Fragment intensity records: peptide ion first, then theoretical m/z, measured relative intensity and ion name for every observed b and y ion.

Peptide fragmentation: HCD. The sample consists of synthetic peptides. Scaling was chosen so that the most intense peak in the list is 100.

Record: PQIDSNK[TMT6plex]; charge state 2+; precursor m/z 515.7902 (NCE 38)
> productMz 226.119; int 100; ion b2
> productMz 339.203; int 9; ion b3
> productMz 376.276; int 18; ion y1
> productMz 454.230; int 6; ion b4
> productMz 490.319; int 20; ion y2
> productMz 577.351; int 44; ion y3
> productMz 692.378; int 65; ion y4
> productMz 805.462; int 66; ion y5
> productMz 933.520; int 7; ion y6

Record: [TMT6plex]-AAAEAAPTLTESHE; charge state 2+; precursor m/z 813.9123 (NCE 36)
> productMz 285.119; int 52; ion y2
> productMz 301.207; int 16; ion b1
> productMz 372.151; int 25; ion y3
> productMz 372.244; int 15; ion b2
> productMz 443.282; int 14; ion b3
> productMz 501.194; int 6; ion y4
> productMz 572.324; int 34; ion b4
> productMz 602.242; int 11; ion y5
> productMz 643.361; int 58; ion b5
> productMz 714.398; int 100; ion b6
> productMz 740.386; int 6; ion b13++
> productMz 912.499; int 17; ion b8
> productMz 1025.583; int 8; ion b9
> productMz 1126.631; int 6; ion b10
> productMz 1255.673; int 5; ion b11
> productMz 1342.705; int 6; ion b12

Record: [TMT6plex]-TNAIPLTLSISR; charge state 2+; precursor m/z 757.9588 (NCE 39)
> productMz 175.119; int 38; ion y1
> productMz 262.151; int 9; ion y2
> productMz 331.218; int 24; ion b1
> productMz 375.235; int 5; ion y3
> productMz 445.261; int 37; ion b2
> productMz 462.267; int 9; ion y4
> productMz 516.298; int 98; ion b3
> productMz 575.351; int 5; ion y5
> productMz 629.382; int 100; ion b4
> productMz 676.399; int 7; ion y6
> productMz 726.435; int 2; ion b5
> productMz 789.483; int 3; ion y7
> productMz 839.519; int 9; ion b6
> productMz 886.536; int 68; ion y8
> productMz 940.567; int 8; ion b7
> productMz 999.620; int 10; ion y9
> productMz 1053.651; int 2; ion b8
> productMz 1070.657; int 7; ion y10
> productMz 1140.683; int 3; ion b9
> productMz 1184.700; int 10; ion y11
> productMz 1340.799; int 4; ion b11

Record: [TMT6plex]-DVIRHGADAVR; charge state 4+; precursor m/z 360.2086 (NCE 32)
> productMz 173.116; int 1; ion y3++
> productMz 175.119; int 67; ion y1
> productMz 274.187; int 50; ion y2
> productMz 284.175; int 100; ion b5+++
> productMz 303.182; int 13; ion b6+++
> productMz 326.861; int 1; ion b7+++
> productMz 345.197; int 37; ion b1
> productMz 345.224; int 62; ion y3
> productMz 357.229; int 94; ion b4++
> productMz 363.188; int 4; ion y7++
> productMz 365.203; int 12; ion b8+++
> productMz 425.758; int 34; ion b5++
> productMz 441.239; int 14; ion y8++
> productMz 444.266; int 50; ion b2
> productMz 454.269; int 78; ion b6++
> productMz 460.251; int 95; ion y4
> productMz 489.788; int 16; ion b7++
> productMz 497.781; int 14; ion y9++
> productMz 531.289; int 13; ion y5
> productMz 547.301; int 54; ion b8++
> productMz 557.350; int 25; ion b3
> productMz 582.820; int 2; ion b9++
> productMz 588.310; int 16; ion y6
> productMz 713.451; int 13; ion b4
> productMz 725.369; int 5; ion y7

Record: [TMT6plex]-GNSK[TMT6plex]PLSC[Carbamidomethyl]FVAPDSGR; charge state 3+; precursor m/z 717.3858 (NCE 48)
> productMz 175.119; int 34; ion y1
> productMz 232.140; int 6; ion y2
> productMz 287.192; int 14; ion b1
> productMz 319.172; int 100; ion y3
> productMz 401.235; int 13; ion b2
> productMz 423.266; int 26; ion b4++
> productMz 434.199; int 4; ion y4
> productMz 471.792; int 3; ion b5++
> productMz 488.267; int 13; ion b3
> productMz 528.334; int 9; ion b6++
> productMz 531.252; int 13; ion y5
> productMz 571.850; int 11; ion b7++
> productMz 602.289; int 11; ion y6
> productMz 651.866; int 12; ion b8++
> productMz 701.358; int 5; ion y7
> productMz 725.400; int 4; ion b9++
> productMz 845.525; int 3; ion b4
> productMz 848.426; int 3; ion y8
> productMz 1008.457; int 2; ion y9
> productMz 1095.489; int 4; ion y10
> productMz 1208.573; int 2; ion y11
> productMz 1305.626; int 7; ion y12

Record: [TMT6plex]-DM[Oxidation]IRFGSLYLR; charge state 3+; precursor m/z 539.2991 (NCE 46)
> productMz 175.119; int 100; ion y1
> productMz 288.203; int 11; ion y2
> productMz 345.197; int 37; ion b1
> productMz 428.240; int 25; ion y7++
> productMz 451.266; int 10; ion y3
> productMz 492.233; int 6; ion b2
> productMz 506.290; int 5; ion y8++
> productMz 526.773; int 3; ion b7++
> productMz 562.832; int 7; ion y9++
> productMz 564.350; int 8; ion y4
> productMz 651.382; int 8; ion y5
> productMz 708.404; int 17; ion y6
> productMz 855.472; int 15; ion y7

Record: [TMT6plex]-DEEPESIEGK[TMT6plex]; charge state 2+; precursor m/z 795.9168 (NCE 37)
> productMz 345.197; int 51; ion b1
> productMz 376.276; int 19; ion y1
> productMz 433.297; int 70; ion y2
> productMz 446.253; int 28; ion y6++
> productMz 474.240; int 61; ion b2
> productMz 494.779; int 2; ion y7++
> productMz 559.301; int 1; ion y8++
> productMz 562.340; int 44; ion y3
> productMz 603.282; int 100; ion b3
> productMz 675.424; int 15; ion y4
> productMz 700.335; int 9; ion b4
> productMz 762.456; int 33; ion y5
> productMz 829.378; int 26; ion b5
> productMz 891.498; int 8; ion y6
> productMz 916.410; int 27; ion b6
> productMz 988.551; int 79; ion y7
> productMz 1029.494; int 13; ion b7
> productMz 1117.594; int 11; ion y8
> productMz 1158.536; int 20; ion b8
> productMz 1215.558; int 5; ion b9
> productMz 1246.636; int 12; ion y9

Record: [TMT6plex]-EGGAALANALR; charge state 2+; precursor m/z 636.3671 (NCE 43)
> productMz 175.119; int 89; ion y1
> productMz 288.203; int 9; ion y2
> productMz 359.213; int 22; ion b1
> productMz 416.234; int 7; ion b2
> productMz 457.264; int 4; ion y10++
> productMz 473.256; int 14; ion b3
> productMz 544.293; int 42; ion b4
> productMz 615.330; int 100; ion b5
> productMz 657.404; int 5; ion y6
> productMz 728.414; int 48; ion b6
> productMz 799.451; int 25; ion b7
> productMz 856.500; int 5; ion y9
> productMz 913.494; int 46; ion b8
> productMz 984.531; int 8; ion b9

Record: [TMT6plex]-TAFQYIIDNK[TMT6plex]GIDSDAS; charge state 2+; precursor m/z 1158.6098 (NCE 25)
> productMz 331.218; int 7; ion b1
> productMz 402.255; int 8; ion b2
> productMz 549.323; int 8; ion b3
> productMz 664.278; int 2; ion y7
> productMz 677.382; int 12; ion b4
> productMz 826.974; int 18; ion b10++
> productMz 840.445; int 8; ion b5
> productMz 855.485; int 5; ion b11++
> productMz 912.027; int 21; ion b12++
> productMz 953.529; int 17; ion b6
> productMz 969.540; int 89; ion b13++
> productMz 1013.057; int 7; ion b14++
> productMz 1021.536; int 4; ion y8
> productMz 1066.613; int 13; ion b7
> productMz 1070.570; int 100; ion b15++
> productMz 1106.089; int 38; ion b16++
> productMz 1135.579; int 50; ion y9
> productMz 1181.640; int 43; ion b8
> productMz 1250.606; int 10; ion y10
> productMz 1363.690; int 5; ion y11
> productMz 1476.774; int 3; ion y12

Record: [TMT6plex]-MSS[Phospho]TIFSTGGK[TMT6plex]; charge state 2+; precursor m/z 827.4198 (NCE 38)
> productMz 361.211; int 100; ion b1
> productMz 376.276; int 76; ion y1
> productMz 433.297; int 39; ion y2
> productMz 448.243; int 53; ion b2
> productMz 490.319; int 75; ion y3
> productMz 591.366; int 54; ion y4
> productMz 678.398; int 82; ion y5
> productMz 825.467; int 92; ion y6
> productMz 938.551; int 25; ion y7
> productMz 1039.599; int 29; ion y8

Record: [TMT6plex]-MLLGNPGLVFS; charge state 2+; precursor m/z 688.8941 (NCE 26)
> productMz 253.118; int 28; ion y2
> productMz 352.187; int 4; ion y3
> productMz 474.295; int 4; ion b2
> productMz 587.379; int 7; ion b3
> productMz 619.345; int 18; ion y6
> productMz 644.400; int 7; ion b4
> productMz 758.443; int 93; ion b5
> productMz 912.517; int 99; ion b7
> productMz 1025.602; int 100; ion b8
> productMz 1124.670; int 61; ion b9